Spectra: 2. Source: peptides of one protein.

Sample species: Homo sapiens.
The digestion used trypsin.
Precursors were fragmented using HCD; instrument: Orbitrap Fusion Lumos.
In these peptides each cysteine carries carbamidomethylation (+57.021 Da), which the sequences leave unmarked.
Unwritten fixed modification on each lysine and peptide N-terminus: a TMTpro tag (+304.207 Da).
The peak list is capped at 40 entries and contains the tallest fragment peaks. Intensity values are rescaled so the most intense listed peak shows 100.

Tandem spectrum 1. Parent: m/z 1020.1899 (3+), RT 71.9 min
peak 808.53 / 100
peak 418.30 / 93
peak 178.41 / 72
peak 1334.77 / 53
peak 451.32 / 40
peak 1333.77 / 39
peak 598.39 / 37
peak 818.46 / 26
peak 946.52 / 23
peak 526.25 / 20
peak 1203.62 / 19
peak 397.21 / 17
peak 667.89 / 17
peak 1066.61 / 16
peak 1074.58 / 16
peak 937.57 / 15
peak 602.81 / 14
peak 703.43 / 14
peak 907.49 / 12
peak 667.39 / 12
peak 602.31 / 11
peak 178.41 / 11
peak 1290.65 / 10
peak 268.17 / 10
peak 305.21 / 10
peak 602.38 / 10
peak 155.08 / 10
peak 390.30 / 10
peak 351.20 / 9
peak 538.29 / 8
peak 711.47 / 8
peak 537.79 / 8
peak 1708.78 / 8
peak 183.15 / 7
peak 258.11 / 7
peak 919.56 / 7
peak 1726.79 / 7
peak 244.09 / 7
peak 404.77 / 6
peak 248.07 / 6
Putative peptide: LPSTDQQESCSSTPGLEEPLFK (confidence 99%)
What each peak is: int(PG) = 155.08 | int(DQ) = 244.09 | int(SC) = 248.07 | int(QE) = 258.11 | int(PGL) = 268.17 | intact tag = 305.21 | a1 = 390.30 | int(PGLE) = 397.21 | y4²⁺ = 404.77 | b1 = 418.30 | y1 = 451.32 | int(PGLEE) = 526.25 | y2 = 598.39 | b3 = 602.38 | y9²⁺ = 667.39 | y9²⁺ 13C = 667.89 | b4 = 703.43 | y3 = 711.47 | y4 = 808.53 | b5 = 818.46 | y5-H2O = 919.56 | y5 = 937.57 | b6 = 946.52 | y6 = 1066.61 | b7 = 1074.58 | b8 = 1203.62 | b9 = 1290.65 | y9 = 1333.77 | y9 13C = 1334.77

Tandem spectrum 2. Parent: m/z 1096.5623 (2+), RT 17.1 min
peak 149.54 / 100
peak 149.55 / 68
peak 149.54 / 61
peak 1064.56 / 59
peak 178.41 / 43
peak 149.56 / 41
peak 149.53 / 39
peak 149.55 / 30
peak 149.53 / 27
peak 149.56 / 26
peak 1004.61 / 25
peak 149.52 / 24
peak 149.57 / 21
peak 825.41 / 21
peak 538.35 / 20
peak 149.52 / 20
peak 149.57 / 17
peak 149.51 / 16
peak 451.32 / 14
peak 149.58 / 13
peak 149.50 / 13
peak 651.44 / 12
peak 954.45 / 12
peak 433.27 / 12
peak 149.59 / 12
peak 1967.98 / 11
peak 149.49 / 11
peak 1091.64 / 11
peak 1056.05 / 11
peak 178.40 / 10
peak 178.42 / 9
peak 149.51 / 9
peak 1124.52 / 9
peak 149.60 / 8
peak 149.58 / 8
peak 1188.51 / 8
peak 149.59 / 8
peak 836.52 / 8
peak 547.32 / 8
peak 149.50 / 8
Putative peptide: QNYDEM[+15.9949]SPAGQISK (confidence 99%)
What each peak is: b1 = 433.27 | y1 = 451.32 | y2 = 538.35 | b2 = 547.32 | y3 = 651.44 | b4 = 825.41 | y5 = 836.52 | b5 = 954.45 | y7 = 1004.61 | prec-CH4SO²⁺ = 1064.56 | y8 = 1091.64 | b7-CH4SO = 1124.52 | b7 = 1188.51

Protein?
Golgin subfamily B member 1 (GOLGB1, Q14789).